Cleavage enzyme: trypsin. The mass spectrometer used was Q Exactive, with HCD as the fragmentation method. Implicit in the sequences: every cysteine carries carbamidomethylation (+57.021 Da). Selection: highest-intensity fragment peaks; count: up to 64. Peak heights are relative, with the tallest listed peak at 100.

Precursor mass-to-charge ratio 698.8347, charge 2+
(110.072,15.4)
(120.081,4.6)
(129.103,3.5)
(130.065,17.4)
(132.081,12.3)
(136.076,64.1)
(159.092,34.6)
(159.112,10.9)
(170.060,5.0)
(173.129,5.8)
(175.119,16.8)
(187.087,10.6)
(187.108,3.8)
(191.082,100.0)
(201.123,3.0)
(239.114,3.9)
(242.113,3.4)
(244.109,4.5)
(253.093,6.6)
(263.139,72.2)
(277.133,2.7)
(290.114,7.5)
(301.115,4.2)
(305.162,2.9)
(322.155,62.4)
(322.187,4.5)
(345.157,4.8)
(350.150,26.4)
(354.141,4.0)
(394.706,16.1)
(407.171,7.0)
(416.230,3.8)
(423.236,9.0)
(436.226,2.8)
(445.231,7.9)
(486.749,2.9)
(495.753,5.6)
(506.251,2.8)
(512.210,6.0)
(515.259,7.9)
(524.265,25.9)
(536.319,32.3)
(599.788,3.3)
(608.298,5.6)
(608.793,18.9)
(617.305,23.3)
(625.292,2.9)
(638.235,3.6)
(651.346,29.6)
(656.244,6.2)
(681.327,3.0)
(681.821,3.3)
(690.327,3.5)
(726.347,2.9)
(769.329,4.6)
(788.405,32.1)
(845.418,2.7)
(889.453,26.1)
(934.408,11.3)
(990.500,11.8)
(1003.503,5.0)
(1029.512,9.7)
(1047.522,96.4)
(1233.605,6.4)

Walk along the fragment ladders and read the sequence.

The neutral mass of the precursor (m/z 698.8347, 2+) is 1395.655 Da.

y ions read from the C-terminal end; the starting point is water plus a proton (19.018):
y1 175.119: +156.101 = R
y2 322.187: +147.068 = F
y3 423.236: +101.049 = T
y4 536.319: +113.083 = L/I
y5 651.346: +115.027 = D
y6 788.405: +137.059 = H
y7 889.453: +101.048 = T
y8 990.500: +101.047 = T
y9 1047.522: +57.022 = G
y10 1233.605: +186.083 = W
From the last y ion to the intact peptide (MH+): 163.06 = Y

Here is the b series, read from the N-terminus and starting from a proton (1.007):
b2 350.150: +349.143 = a gap, perhaps W + Y
b3 407.171: +57.021 = G

The peptide comes out as YWGTTHDLTFR, calculated mass 1395.657 Da. The ladders do not distinguish L from I.

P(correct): 0.99
Annotated peaks: [(110.072, "immonium H"), (120.081, "immonium F"), (136.076, "immonium Y"), (159.092, "immonium W"), (175.119, "y1"), (239.114, "int(TH)"), (244.109, "int(WG)"), (253.093, "int(HD)"), (305.162, "y2-NH3"), (322.155, "a2"), (322.187, "y2"), (345.157, "int(WGT)"), (350.150, "b2"), (354.141, "int(THD)"), (394.706, "y6++"), (407.171, "b3"), (423.236, "y3"), (436.226, "y7-H2O++"), (445.231, "y7++"), (486.749, "y8-H2O++"), (495.753, "y8++"), (515.259, "y9-H2O++"), (524.265, "y9++"), (536.319, "y4"), (608.298, "y10-H2O++"), (608.793, "y10-NH3++"), (617.305, "y10++"), (651.346, "y5"), (690.327, "prec-NH3++"), (788.405, "y6"), (889.453, "y7"), (990.500, "y8"), (1029.512, "y9-H2O"), (1047.522, "y9"), (1233.605, "y10")]